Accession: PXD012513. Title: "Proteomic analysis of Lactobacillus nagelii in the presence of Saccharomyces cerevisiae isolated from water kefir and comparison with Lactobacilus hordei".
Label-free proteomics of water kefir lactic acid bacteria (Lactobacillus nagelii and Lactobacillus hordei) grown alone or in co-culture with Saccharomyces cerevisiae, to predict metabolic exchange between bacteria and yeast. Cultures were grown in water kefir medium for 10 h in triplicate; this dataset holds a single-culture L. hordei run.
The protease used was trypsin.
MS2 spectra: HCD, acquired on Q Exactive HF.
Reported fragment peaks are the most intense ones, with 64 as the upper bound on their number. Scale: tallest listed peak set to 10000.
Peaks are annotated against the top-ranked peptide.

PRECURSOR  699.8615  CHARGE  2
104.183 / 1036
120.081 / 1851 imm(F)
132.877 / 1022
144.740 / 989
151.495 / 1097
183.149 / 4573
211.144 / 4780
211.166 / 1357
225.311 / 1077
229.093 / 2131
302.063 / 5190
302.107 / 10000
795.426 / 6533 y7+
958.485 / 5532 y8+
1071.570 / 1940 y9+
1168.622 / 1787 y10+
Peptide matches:
  ETPLYFAESLTK: highly likely, 90%
Chemical formula: C65H99N13O21
Calculated mass: 1397.7078 Da
Error: +0.4 ppm
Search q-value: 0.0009
From protein: Tryptophan synthase beta chain (trpB, A0A3S6QVV3)
Location: 61-72